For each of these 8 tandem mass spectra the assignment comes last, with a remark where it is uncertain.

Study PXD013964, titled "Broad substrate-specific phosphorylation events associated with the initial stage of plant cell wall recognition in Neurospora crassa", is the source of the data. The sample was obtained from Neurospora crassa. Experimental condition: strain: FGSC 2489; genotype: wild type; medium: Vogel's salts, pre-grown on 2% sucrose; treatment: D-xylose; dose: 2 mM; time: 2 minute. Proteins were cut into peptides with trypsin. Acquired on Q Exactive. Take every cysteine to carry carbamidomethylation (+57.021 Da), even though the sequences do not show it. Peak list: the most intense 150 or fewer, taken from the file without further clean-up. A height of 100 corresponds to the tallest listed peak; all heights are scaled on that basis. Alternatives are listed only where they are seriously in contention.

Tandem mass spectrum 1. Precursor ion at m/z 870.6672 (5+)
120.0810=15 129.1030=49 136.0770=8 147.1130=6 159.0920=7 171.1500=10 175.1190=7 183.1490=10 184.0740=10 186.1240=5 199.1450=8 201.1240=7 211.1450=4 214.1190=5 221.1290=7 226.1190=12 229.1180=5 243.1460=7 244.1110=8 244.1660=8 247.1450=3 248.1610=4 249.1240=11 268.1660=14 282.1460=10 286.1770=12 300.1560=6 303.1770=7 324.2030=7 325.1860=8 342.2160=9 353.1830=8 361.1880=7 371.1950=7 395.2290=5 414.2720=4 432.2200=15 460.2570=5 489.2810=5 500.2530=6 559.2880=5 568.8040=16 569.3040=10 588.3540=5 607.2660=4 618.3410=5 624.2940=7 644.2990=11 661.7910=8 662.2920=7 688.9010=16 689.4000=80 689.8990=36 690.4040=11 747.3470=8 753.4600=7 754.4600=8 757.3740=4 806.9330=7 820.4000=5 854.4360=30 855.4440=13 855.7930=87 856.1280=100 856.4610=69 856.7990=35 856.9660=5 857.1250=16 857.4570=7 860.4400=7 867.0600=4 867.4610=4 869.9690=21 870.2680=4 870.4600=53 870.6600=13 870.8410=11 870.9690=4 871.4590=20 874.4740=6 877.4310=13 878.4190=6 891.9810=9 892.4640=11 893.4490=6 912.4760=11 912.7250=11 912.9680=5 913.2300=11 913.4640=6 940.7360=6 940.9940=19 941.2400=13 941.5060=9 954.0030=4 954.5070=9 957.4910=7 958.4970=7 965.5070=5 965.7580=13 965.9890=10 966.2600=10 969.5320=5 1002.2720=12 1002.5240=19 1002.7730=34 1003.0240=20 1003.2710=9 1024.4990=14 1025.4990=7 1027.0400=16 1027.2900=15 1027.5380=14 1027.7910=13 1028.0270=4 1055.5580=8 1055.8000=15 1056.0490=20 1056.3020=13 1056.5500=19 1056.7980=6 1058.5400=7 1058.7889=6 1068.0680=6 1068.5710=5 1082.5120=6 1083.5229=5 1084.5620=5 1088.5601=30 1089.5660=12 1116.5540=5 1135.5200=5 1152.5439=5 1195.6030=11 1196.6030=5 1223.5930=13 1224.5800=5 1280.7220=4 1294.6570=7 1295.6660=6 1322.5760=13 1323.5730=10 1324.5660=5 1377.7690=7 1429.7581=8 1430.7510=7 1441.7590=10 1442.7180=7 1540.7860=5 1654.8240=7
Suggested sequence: KNVFVIGATNRPEQLDPALCRPGRLDSLIYVPLPDEAGR selected as M+2
Match probability: 0.45
Other possibilities: KNVFVIGATN(+0.98)RPEQLDPALCRPGRLDSLIYVPLPDEAGR selected as M+1 [0.30]; KNVFVIGATNRPEQ(+0.98)LDPALCRPGRLDSLIYVPLPDEAGR selected as M+1 [0.10]
Labelled peaks (first sequence): 856.1280 y23+++ isotope, 855.7930 y23+++, 856.4610 y23+++ 2nd isotope, 856.7990 y23+++ 3rd isotope, 854.4360 y8+, 1002.5240 b27+++, 120.0810 imm F, 432.2200 y4+, 855.4440 y8+ isotope, 226.1190 b2-NH3+, 644.2990 y6+, 891.9810 b16++, 342.2160 b3+, 136.0770 imm Y, 325.1860 b3-NH3+, 1429.7581 y13+, 353.1830 int. EQL-H2O, 175.1190 y1+, 303.1770 y3+, 243.1460 b2+, 371.1950 int. EQL, 324.2030 b3-H2O+, 1430.7510 y13+ isotope, 361.1880 int. NVF, 1116.5540 y10+, 460.2570 int. NVFV, 489.2810 b4+, 588.3540 b5+, 1280.7220 b12-NH3+, 757.3740 y7+, 870.2680 precursor^5

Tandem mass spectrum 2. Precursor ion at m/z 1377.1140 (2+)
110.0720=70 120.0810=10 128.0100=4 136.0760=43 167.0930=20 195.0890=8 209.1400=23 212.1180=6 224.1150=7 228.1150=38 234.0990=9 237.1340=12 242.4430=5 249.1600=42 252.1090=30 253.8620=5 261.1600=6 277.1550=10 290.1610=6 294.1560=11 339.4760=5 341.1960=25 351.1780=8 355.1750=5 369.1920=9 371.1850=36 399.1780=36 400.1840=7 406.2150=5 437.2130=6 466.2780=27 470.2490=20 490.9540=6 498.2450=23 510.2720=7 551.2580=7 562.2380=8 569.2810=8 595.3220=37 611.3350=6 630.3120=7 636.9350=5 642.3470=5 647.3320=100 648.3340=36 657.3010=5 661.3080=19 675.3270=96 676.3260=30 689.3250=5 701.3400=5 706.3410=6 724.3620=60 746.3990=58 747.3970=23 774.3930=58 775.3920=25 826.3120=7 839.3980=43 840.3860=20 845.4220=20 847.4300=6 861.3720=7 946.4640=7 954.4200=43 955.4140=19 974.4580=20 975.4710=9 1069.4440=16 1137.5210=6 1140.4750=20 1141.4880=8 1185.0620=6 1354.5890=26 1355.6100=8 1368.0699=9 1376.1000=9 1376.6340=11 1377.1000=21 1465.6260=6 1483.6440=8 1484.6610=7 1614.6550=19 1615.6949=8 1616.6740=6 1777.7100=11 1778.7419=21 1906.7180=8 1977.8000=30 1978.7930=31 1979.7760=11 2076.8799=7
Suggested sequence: YIFGGHVAEYMETLADDDEERYK selected as M+2
Match probability: 0.99
Other possibilities: none found
Labelled peaks: 647.3320 a6+, 675.3270 b6+, 110.0720 imm H, 724.3620 y5+, 746.3990 a7+, 774.3930 b7+, 839.3980 y6+, 136.0760 imm Y, 954.4200 y7+, 249.1600 a2+, 595.3220 y4+, 648.3340 a6+ isotope, 399.1780 int. FGGH, 1978.7930 y16+ isotope, 676.3260 b6+ isotope, 252.1090 int. GGH, 1977.8000 y16+, 466.2780 y3+, 1354.5890 y11+, 775.3920 b7+ isotope, 209.1400 int. HV-CO, 747.3970 a7+ isotope, 167.0930 int. GH-CO, 845.4220 b8+, 974.4580 b9+, 1140.4750 y9+, 1069.4440 y8+, 237.1340 int. HV, 294.1560 int. GHV, 120.0810 imm F, 277.1550 b2+, 195.0890 int. GH, 1141.4880 y9+ isotope, 351.1780 int. GGHV, 1483.6440 y12+, 400.1840 int. FGGH isotope, 2076.8799 y17+, 261.1600 int. IF, 437.2130 int. HVAE, 1137.5210 b10+, 1465.6260 y12-H2O+, 706.3410 y5-H2O+, 657.3010 b6-H2O+, 406.2150 b3-H2O+

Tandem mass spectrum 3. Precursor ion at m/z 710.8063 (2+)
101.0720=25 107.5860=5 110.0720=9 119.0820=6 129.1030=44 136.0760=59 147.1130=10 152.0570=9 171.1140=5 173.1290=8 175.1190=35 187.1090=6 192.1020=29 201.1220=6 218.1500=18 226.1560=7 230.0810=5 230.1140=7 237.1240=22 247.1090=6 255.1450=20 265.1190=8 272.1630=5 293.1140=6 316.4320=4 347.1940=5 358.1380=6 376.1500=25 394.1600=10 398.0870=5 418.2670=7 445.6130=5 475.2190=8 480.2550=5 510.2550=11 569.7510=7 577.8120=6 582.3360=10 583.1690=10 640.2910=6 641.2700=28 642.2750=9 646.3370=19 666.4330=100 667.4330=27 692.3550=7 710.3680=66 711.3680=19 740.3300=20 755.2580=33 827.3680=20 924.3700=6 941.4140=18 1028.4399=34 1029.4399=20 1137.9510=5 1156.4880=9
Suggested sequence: YTQSN(+0.98)SVCYAAR
Match probability: 0.35
Other possibilities: other [0.65]
Labelled peaks: 136.0760 imm Y, 175.1190 y1+, 1028.4399 y9+, 101.0720 imm Q, 376.1500 b3-NH3+, 237.1240 a2+, 1029.4399 y9+ isotope, 941.4140 y8+, 1156.4880 y10+, 265.1190 b2+, 569.7510 y10-H2O++, 247.1090 b2-H2O+, 640.2910 y5+, 924.3700 y8-NH3+, 480.2550 y4+

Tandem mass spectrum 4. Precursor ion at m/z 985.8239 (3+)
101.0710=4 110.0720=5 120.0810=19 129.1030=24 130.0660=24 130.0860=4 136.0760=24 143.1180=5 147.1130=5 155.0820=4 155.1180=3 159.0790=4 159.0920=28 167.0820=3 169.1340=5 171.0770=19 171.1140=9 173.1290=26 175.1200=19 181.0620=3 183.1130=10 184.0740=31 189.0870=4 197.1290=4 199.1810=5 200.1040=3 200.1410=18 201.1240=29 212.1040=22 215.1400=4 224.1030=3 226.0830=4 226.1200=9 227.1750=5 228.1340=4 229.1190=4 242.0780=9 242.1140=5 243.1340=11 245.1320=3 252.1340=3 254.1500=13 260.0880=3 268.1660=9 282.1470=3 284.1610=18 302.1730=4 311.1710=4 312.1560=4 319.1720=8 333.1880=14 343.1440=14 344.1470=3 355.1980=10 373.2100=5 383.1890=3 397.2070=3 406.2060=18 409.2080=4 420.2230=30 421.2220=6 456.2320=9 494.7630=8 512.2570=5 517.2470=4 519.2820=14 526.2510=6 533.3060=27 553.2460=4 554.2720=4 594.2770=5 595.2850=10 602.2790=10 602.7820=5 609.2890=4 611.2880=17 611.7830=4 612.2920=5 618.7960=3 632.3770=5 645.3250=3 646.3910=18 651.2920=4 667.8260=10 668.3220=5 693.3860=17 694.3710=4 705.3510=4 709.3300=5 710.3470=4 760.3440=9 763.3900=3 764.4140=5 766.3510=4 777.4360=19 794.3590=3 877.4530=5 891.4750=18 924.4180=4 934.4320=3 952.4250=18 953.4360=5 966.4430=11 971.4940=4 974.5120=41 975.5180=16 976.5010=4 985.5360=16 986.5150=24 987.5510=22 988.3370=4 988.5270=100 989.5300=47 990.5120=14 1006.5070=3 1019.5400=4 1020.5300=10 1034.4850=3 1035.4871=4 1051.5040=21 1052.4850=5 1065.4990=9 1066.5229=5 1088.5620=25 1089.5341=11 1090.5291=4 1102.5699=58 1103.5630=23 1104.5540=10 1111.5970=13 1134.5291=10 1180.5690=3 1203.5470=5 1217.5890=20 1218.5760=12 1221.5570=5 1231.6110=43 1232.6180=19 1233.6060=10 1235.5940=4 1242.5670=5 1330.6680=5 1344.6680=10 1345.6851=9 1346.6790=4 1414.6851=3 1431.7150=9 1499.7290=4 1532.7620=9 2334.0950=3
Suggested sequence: GTLEGHNGWVTSLATSLENPNMLLSGSR(+14.02)
Match probability: 0.50
Other possibilities: other [0.50]
Labelled peaks: 988.5270 y9+, 1102.5699 y10+, 989.5300 y9+ isotope, 1231.6110 y11+, 420.2230 y4+, 159.0920 imm W, 533.3060 y5+, 1051.5040 b10+, 1232.6180 y11+ isotope, 777.4360 y7+, 284.1610 int. TSL-H2O, 891.4750 y8+, 952.4250 b9+, 646.3910 y6+, 611.2880 b12-H2O++, 343.1440 int. PNM, 333.1880 y3+, 254.1500 b3-H2O+, 595.2850 b6+, 667.8260 b13-H2O++, 1134.5291 b11-H2O+, 1532.7620 y14+, 456.2320 int. PNML, 1431.7150 y13+, 494.7630 y9++, 421.2220 y4+ isotope, 526.2510 b10++, 709.3300 b7+, 110.0720 imm H, 953.4360 b9+ isotope, 1221.5570 b12-H2O+, 373.2100 int. TSLA, 668.3220 b13-H2O++ isotope, 159.0790 b2+, 1035.4871 b10-NH3+ isotope, 971.4940 y9-NH3+, 517.2470 b10-H2O++, 766.3510 b8+, 302.1730 int. TSL, 1034.4850 b10-NH3+, 1414.6851 y13-NH3+, 934.4320 b9-H2O+, 383.1890 b4-H2O+, 344.1470 int. PNM isotope

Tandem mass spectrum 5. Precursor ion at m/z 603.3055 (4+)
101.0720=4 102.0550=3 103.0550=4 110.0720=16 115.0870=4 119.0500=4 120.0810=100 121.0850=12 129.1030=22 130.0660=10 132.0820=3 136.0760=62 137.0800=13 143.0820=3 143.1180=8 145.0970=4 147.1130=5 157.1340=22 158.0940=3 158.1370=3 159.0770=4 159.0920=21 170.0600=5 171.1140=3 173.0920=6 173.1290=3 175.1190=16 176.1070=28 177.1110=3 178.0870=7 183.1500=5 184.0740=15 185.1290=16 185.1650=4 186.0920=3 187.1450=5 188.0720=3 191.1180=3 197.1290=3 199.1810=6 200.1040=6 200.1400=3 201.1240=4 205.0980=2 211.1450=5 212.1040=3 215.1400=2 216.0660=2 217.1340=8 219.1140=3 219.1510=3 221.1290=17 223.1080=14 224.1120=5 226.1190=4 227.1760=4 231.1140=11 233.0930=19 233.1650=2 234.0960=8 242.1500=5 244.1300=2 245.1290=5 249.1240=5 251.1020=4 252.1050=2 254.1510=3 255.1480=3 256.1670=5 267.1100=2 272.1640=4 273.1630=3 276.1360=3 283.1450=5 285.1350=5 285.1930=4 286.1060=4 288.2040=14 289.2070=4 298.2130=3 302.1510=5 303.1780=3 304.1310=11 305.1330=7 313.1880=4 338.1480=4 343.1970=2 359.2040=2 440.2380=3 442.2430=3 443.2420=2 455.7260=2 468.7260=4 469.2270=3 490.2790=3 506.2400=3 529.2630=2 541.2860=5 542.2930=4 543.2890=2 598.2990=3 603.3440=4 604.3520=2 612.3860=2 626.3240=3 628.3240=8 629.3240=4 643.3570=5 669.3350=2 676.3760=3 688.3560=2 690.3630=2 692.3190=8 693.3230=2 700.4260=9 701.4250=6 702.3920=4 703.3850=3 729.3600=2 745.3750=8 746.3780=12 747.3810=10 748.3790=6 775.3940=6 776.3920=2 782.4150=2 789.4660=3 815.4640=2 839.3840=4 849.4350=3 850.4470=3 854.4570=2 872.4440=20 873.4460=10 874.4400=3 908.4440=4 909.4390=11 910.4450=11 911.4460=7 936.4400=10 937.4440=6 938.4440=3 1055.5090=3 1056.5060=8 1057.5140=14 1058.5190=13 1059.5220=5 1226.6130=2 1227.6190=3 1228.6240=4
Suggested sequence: FTAILAEHFAGKWPFWM(+15.99)SPR selected as M+2
Match probability: 0.90
Other possibilities: none found
Labelled peaks: 120.0810 imm F, 159.0920 imm W, 872.4440 y7-CH4SO+, 221.1290 a2+, 175.1190 y1+, 110.0720 imm H, 1058.5190 y8-CH4SO+, 121.0850 imm F isotope, 231.1140 b2-H2O+, 936.4400 y7+, 873.4460 y7-CH4SO+ isotope, 745.3750 b19+++, 692.3190 y5+, 628.3240 y5-CH4SO+, 937.4440 y7+ isotope, 775.3940 y6-CH4SO+, 302.1510 b3-H2O+, 249.1240 b2+, 1059.5220 y8-CH4SO+ isotope, 839.3840 y6+, 468.7260 y7++, 338.1480 y5-NH3++, 629.3240 y5-CH4SO+ isotope, 442.2430 b8++, 298.2130 int. AIL, 506.2400 y4+, 255.1480 y2-NH3+, 158.0940 y1-NH3+, 102.0550 imm E, 598.2990 precursor-H2O++++, 938.4440 y7+ 2nd isotope, 469.2270 y7++ isotope, 276.1360 int. FAG, 776.3920 y6-CH4SO+ isotope, 693.3230 y5+ isotope, 359.2040 y3+, 443.2420 int. AGKW

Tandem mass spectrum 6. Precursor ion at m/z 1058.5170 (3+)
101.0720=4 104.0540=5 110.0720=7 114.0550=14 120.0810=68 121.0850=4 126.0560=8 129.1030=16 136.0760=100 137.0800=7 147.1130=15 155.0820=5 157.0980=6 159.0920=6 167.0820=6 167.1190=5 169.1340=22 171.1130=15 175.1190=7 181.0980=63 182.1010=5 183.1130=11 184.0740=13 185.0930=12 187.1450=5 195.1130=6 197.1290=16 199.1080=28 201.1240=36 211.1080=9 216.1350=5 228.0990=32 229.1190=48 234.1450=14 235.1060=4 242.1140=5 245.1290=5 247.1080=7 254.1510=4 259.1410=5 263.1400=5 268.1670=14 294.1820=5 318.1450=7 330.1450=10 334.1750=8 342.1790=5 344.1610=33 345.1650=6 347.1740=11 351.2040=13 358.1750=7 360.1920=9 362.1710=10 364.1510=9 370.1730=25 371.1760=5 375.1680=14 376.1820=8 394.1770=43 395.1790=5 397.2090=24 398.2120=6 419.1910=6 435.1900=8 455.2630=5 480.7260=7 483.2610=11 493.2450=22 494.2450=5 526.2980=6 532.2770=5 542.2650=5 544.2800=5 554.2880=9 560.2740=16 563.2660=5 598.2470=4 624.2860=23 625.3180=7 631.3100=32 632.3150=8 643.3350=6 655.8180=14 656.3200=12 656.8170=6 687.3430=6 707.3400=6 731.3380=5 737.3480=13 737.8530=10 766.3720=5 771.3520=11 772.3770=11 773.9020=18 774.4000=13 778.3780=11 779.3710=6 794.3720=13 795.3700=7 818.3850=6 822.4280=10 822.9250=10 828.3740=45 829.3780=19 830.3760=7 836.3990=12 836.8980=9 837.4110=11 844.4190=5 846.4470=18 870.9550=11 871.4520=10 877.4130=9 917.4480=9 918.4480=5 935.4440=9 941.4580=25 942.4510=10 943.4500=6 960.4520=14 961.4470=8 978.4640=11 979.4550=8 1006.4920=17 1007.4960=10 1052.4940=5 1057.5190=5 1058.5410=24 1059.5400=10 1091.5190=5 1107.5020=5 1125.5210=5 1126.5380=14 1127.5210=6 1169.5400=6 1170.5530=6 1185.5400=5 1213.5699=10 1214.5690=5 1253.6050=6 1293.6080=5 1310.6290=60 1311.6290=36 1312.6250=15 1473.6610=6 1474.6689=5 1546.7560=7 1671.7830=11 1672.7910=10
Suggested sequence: EVFPVAEYAYTTIP(+15.99)TYPSGQIGFMVCSK selected as M+2
Match probability: 0.95
Other possibilities: none found
Labelled peaks: 136.0760 imm Y, 120.0810 imm F, 1310.6290 y12+, 229.1190 b2+, 828.3740 y7+, 394.1770 y3+, 1311.6290 y12+ isotope, 201.1240 a2+, 344.1610 int. TYP-H2O, 631.3100 int. PVAEYA, 941.4580 y8+, 370.1730 int. PSGQ, 397.2090 int. PVAE, 624.2860 y5+, 169.1340 int. PV-CO, 493.2450 y4+, 829.3780 y7+ isotope, 1006.4920 b9+, 560.2740 int. PVAEY, 129.1030 y1-H2O+, 197.1290 int. PV, 1312.6250 y12+ 2nd isotope, 147.1130 y1+, 171.1130 int. VA, 268.1670 int. PVA, 234.1450 y2+, 1126.5380 y10+, 655.8180 y12++, 737.3480 y13++, 656.3200 y12++ isotope, 185.0930 int. PS, 771.3520 y6+, 772.3770 b7+, 362.1710 int. TYP, 1007.4960 b9+ isotope, 1213.5699 y11+, 737.8530 y13++ isotope, 935.4440 b8+, 554.2880 b5-H2O+, 211.1080 b2-H2O+, 364.1510 int. AEY, 917.4480 b8-H2O+, 632.3150 int. PVAEYA isotope, 435.1900 int. AEYA, 376.1820 b3+, 137.0800 imm Y isotope, 358.1750 b3-H2O+, 830.3760 y7+ 2nd isotope, 1169.5400 b10+, 157.0980 int. PS-CO, 643.3350 b6+, 779.3710 y14-NH3++, 167.0820 int. PS-H2O, 345.1650 int. TYP-H2O isotope, 398.2120 int. PVAE isotope, 656.8170 y12++ 2nd isotope, 1170.5530 b10+ isotope, 1473.6610 y13+, 494.2450 y4+ isotope, 245.1290 int. FP, 216.1350 y2-H2O+, 242.1140 int. PSG, 1214.5690 y11+ isotope, 371.1760 int. PSGQ isotope, 1293.6080 y12-NH3+, 1474.6689 y13+ isotope, 1052.4940 y9-NH3+, 918.4480 b8-H2O+ isotope, 104.0540 imm M, 395.1790 y3+ isotope, 101.0720 imm Q, 121.0850 imm F isotope, 235.1060 int. YA

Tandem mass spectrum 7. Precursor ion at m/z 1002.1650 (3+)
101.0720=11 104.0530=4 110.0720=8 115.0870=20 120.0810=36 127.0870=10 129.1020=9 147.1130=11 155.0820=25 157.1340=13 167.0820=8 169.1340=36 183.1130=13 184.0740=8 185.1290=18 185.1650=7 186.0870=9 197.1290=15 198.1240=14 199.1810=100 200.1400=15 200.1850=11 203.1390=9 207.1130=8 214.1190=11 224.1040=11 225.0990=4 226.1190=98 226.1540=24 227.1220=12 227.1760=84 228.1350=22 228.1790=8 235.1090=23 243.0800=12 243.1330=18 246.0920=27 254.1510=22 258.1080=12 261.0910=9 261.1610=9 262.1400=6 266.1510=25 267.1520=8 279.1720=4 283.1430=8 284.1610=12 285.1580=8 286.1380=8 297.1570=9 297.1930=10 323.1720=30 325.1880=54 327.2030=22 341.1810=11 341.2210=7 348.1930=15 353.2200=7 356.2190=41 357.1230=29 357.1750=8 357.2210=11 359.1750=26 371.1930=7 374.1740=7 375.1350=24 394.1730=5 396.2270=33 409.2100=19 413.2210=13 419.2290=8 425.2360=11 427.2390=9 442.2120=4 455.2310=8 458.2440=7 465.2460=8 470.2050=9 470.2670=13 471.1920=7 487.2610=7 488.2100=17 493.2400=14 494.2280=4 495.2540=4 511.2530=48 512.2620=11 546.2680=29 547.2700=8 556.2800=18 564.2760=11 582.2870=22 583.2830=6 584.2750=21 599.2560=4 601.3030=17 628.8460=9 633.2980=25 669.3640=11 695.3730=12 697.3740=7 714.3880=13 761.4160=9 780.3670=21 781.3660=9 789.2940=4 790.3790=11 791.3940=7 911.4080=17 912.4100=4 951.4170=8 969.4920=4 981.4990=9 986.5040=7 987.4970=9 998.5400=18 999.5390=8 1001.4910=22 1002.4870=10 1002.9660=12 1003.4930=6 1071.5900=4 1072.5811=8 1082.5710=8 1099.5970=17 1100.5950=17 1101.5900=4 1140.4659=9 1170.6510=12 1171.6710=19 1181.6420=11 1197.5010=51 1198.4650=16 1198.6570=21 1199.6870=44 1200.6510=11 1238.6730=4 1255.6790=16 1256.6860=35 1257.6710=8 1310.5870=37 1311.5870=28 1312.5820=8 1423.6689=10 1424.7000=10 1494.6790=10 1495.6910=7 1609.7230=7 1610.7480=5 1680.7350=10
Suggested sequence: LLEMNLVNAPQVADAILGNDMFSHFDK selected as M+2
Match probability: 0.95
Other possibilities: none found
Labelled peaks: 199.1810 a2+, 227.1760 b2+, 325.1880 int. PQV, 1197.5010 y10+, 511.2530 int. PQVAD, 356.2190 b3+, 1310.5870 y11+, 120.0810 imm F, 396.2270 int. APQV, 546.2680 y4+, 357.1230 int. EMN-H2O, 1311.5870 y11+ isotope, 359.1750 int. MNL, 633.2980 y5+, 375.1350 int. EMN, 327.2030 int. NLV, 582.2870 int. PQVADA, 584.2750 b5-NH3+, 780.3670 y6+, 409.2100 y3+, 998.5400 b9+, 911.4080 y7+, 601.3030 b5+, 714.3880 b6+, 258.1080 int. ADA, 357.2210 b3+ isotope, 200.1850 a2+ isotope, 147.1130 y1+, 101.0720 imm Q, 1423.6689 y12+, 297.1570 int. APQ, 781.3660 y6+ isotope, 129.1020 y1-H2O+, 110.0720 imm H, 286.1380 int. VAD, 999.5390 b9+ isotope, 547.2700 y4+ isotope, 357.1750 int. VADA, 1312.5820 y11+ 2nd isotope, 228.1790 b2+ isotope, 283.1430 int. NAP, 285.1580 int. VNA, 374.1740 int. LEM, 487.2610 b4+, 458.2440 int. MNLV, 371.1930 int. ADAI, 1609.7230 y14+, 262.1400 y2+, 599.2560 y10++, 104.0530 imm M, 912.4100 y7+ isotope

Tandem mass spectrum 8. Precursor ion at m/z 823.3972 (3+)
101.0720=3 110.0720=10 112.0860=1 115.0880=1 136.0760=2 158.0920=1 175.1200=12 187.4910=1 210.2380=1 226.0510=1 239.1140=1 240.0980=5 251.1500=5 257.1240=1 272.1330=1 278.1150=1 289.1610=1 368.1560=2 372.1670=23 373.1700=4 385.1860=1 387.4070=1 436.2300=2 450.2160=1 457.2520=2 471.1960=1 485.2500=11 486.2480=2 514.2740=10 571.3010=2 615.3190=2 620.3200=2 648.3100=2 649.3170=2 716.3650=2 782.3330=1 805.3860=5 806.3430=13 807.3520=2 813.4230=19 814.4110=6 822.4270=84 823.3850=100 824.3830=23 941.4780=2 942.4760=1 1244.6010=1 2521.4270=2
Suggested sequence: GYGPGPTQQQQQQQQPTTPGGQR selected as M+1
Match probability: 0.80
Other possibilities: other [0.20]
Labelled peaks: 813.4230 y8+, 175.1200 y1+, 514.2740 y5+, 101.0720 imm Q, 136.0760 imm Y, 716.3650 y7+, 941.4780 y9+, 615.3190 y6+, 278.1150 b3+, 112.0860 imm R-NH3, 942.4760 y9+ isotope, 158.0920 y1-NH3+, 385.1860 int. QQQ